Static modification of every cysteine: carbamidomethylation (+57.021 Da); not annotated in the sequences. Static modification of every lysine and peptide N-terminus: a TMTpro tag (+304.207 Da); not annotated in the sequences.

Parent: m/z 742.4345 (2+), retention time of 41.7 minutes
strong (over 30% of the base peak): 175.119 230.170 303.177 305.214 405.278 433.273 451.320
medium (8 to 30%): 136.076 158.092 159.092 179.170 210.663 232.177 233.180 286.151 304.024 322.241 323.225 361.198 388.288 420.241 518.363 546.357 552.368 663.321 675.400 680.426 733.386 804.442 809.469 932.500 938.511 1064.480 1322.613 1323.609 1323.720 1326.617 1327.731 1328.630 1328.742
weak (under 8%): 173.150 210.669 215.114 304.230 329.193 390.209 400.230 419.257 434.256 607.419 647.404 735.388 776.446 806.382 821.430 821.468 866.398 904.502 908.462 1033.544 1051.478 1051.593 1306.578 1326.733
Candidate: QIEEQTK [99%]
PTMs: only the fixed ones
Error: +0.4 ppm
Explained intensity: 43%
Order taken from the database: none
Peak labels: 305.214 cleaved tag, 405.278 a1, 433.273 b1, 451.320 y1, 518.363 a2, 546.357 b2, 552.368 y2, 647.404 a3, 675.400 b3, 680.426 y3, 776.446 a4, 804.442 b4, 809.469 y4, 904.502 a5, 932.500 b5, 938.511 y5, 1033.544 b6, 1051.593 y6

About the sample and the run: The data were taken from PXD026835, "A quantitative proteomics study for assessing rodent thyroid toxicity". Sample organism: Rattus norvegicus. Experimental condition: strain: Wistar (RjHan:WI), male; material: liver; fraction: 2. Enzyme used for proteolysis: trypsin. The measurements used Q Exactive HF as the mass spectrometer and HCD for fragmentation.